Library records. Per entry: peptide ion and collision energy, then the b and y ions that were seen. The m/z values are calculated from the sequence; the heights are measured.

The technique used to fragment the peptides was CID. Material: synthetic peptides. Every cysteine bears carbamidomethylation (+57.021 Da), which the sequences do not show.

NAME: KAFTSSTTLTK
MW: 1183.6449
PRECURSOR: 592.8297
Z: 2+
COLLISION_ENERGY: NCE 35
idx	Ion m/z	Int.	annotation
1	1056.557	999	y10
2	985.520	849	y9
3	838.452	480	y8
4	737.404	360	y7
5	1038.547	300	b10
6	937.499	250	b9
7	650.372	230	y6
8	248.160	160	y2
9	563.340	120	y5
10	519.777	110	b10++
11	462.292	90	y4
12	824.415	80	b8
13	200.139	70	b2
14	347.208	70	b3
15	448.255	70	b4
16	535.287	70	b5
17	361.245	50	y3
18	723.367	50	b7
19	528.782	40	y10++
20	622.320	30	b6
21	311.663	20	b6++
22	412.711	20	b8++
23	493.264	20	y9++
//

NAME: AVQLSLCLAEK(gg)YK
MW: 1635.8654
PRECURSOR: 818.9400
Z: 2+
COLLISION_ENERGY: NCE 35
idx	Ion m/z	Int.	annotation
1	1025.508	999	y7
2	1225.625	689	y9
3	681.357	669	y4
4	752.394	639	y5
5	1138.593	480	y8
6	733.887	420	y11++
7	552.314	360	y3
8	865.478	340	y6
9	1338.709	280	y10
10	956.523	250	b9
11	1490.767	240	b12
12	299.171	190	b3
13	1085.566	180	b10
14	885.486	160	b8
15	1327.704	160	b11
16	664.356	140	b11++
17	772.402	140	b7
18	310.176	120	y2
19	412.255	110	b4
20	499.287	110	b5
21	783.421	90	y12++
22	612.372	70	b6
23	613.316	50	y9++
24	669.858	50	y10++
25	513.258	40	y7++
26	745.887	30	b12++
27	1466.767	20	y11
28	569.800	10	y8++
//

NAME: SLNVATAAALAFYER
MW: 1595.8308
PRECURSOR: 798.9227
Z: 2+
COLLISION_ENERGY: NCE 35
idx	Ion m/z	Int.	annotation
1	614.293	999	y4
2	685.330	829	y5
3	983.552	599	b11
4	940.489	539	y8
5	869.452	509	y7
6	912.515	420	b10
7	467.225	400	y3
8	1112.573	370	y10
9	1183.611	260	y11
10	1130.620	250	b12
11	1011.526	220	y9
12	728.394	150	b8
13	657.357	110	b7
14	1293.684	90	b13
15	414.235	80	b4
16	304.162	60	y2
17	485.272	60	b5
18	586.320	50	b6
19	1422.726	40	b14
20	315.166	30	b3
21	1282.679	30	y12
22	641.843	10	y12++
23	698.865	10	y13++
24	1396.722	10	y13
//